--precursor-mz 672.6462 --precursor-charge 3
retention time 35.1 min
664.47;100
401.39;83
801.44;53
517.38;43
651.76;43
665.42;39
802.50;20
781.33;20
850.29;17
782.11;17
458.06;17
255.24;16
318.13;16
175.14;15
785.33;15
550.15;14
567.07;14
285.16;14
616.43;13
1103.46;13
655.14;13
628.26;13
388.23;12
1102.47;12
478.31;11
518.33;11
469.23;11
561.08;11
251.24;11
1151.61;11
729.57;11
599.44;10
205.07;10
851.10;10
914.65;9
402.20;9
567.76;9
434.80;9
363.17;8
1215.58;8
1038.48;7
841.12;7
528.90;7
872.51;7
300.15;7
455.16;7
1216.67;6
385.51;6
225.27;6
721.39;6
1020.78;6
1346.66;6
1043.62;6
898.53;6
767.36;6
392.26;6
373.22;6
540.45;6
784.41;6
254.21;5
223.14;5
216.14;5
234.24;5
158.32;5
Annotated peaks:
175.14 y1
388.23 y3
517.38 y4
664.47 y5
801.44 y6
401.39 y6++
914.65 y7
458.06 y7++
1043.62 y8
616.43 y10++
1346.66 y11
781.33 y13++
850.29 y14++
567.07 y14+++
205.07 b2
318.13 b3
455.16 b4
785.33 b7
1102.47 b10
1215.58 b11
784.41 y6-NH3
841.12 y14-H2O++
300.15 b3-H2O
767.36 b7-H2O
434.80 b8-H2O++
478.31 b9-H2O++
599.44 b11-H2O++
518.33 y4 iso1
665.42 y5 iso1
802.50 y6 iso1
1216.67 b11 iso1
Candidate peptides:
#1 M[Oxidation]GLHSQDTSELHFENVR: almost certain
Mods: oxidation on M1
Chemical formula: C84H130N26O30S
Share of listed intensity explained: 65%
Bond coverage: 12 of 16
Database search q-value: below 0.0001
Taxon: Mycolicibacterium smegmatis
Precursor neutral mass: 2014.917 Da
Residues whose order the peaks leave open: M1-G2, S5-Q6, T8-S9, N15-V16

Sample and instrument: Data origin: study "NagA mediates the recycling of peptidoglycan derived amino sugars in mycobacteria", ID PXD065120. The biological material was derived from Mycolicibacterium smegmatis. Conditions of this sample: material: whole cells; medium: Middlebrook 7H9; time: mid-exponential phase (OD600 0.8); genotype: wild type. Digest: trypsin. Acquisition was done on Orbitrap Fusion. The fragment scans are low resolution (about ±0.5 m/z).